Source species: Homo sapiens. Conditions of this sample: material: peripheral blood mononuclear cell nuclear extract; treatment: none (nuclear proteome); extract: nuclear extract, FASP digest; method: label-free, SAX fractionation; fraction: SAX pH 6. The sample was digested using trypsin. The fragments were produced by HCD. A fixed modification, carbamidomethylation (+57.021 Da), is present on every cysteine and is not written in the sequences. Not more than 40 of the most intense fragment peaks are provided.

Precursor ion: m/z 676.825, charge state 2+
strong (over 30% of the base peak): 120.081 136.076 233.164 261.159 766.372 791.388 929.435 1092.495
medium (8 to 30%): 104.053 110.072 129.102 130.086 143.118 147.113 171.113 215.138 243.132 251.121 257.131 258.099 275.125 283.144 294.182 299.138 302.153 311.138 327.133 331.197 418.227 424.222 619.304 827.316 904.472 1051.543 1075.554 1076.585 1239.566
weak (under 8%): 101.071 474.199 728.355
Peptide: IFYYFSNSPSK (0.90)
Calculated mass: 1351.6449 Da
Matched intensity: 68%
Source protein: Retinoblastoma-like protein 2 (RBL2, Q08999)
Species: Homo sapiens
Neutral mass: 1351.635 Da
Residues whose order the peaks leave open: S6-N7, P9-S10
Fragment ions: Imm-F 120.081, y1-H2O 129.102, y1-NH3 130.086, Imm-Y 136.076, y1 147.113, a2 233.164, b2 261.159, int FY-CO 283.144, int YY-CO 299.138, int FY 311.138, int YY 327.133, y3 331.197, y4 418.227, b3 424.222, int FYY 474.199, y6 619.304, y7 766.372, y8 929.435, y9 1092.495, y10 1239.566